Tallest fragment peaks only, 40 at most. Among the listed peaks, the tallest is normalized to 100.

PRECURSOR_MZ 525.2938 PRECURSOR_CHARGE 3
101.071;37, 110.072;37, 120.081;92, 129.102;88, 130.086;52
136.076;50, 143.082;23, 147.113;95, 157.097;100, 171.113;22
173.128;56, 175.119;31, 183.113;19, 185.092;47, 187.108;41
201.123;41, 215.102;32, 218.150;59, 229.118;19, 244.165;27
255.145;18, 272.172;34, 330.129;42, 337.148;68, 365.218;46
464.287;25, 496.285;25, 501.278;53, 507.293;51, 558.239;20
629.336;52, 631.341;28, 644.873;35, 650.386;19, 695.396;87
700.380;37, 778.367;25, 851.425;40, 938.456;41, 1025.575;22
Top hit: SPTTRPVGQSVVFAK (99%)
Elemental formula: C70H116N20O21 | Monoisotopic mass: 1572.8624 Da | Precursor error: -1.8 ppm | Matched intensity: 55% | Cleavages seen: 8 of 14 | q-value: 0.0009 | Neutral mass: 1572.860 Da
Peak annotations: 101.071: Q immonium, 120.081: F immonium, 129.102: y1-H2O, 130.086: y1-NH3, 147.113: y1, 157.097: a2, 183.113: y3^2+, 185.092: b2, 187.108: internal-SV, 201.123: y2-NH3, 218.150: y2, 365.218: y3, 464.287: y4, 496.285: y14^3+, 507.293: y10-H2O^2+, 644.873: y12^2+, 650.386: y6, 695.396: y13^2+

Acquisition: The sample under study is from Drosophila melanogaster. The sample was digested using trypsin. Data were collected with HCD fragmentation on Q Exactive.